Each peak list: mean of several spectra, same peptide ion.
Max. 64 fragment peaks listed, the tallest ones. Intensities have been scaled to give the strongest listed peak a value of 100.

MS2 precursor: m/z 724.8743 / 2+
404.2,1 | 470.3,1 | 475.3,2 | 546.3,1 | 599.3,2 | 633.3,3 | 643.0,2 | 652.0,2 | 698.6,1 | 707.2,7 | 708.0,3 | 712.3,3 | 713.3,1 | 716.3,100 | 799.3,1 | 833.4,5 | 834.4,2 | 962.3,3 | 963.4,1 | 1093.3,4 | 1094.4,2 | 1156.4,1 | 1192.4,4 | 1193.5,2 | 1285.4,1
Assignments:
p-H2O 2+	716.3
y8	833.4
y10	1093.3
y11	1192.4
b6-NH3	712.3
y6	633.3
y9	962.3
b5-NH3	599.3
y4	475.3
y10 13C	1094.4
y11 13C	1193.5
y8 13C	834.4
y5	546.3
b6-NH3 13C	713.3
y9 13C	963.4
y3	404.2
Candidate peptides: {"QKVMELSSAAQEK": "near certain, 99%"}
Matched intensity: 87%; Cleavages seen: 8 of 12; Order taken from the database: Q1-K2, L6-S7, Q11-K13

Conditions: Sample: Gallus gallus. Ion dissociation was performed by CID. The fragment scans are low resolution (about ±0.5 m/z).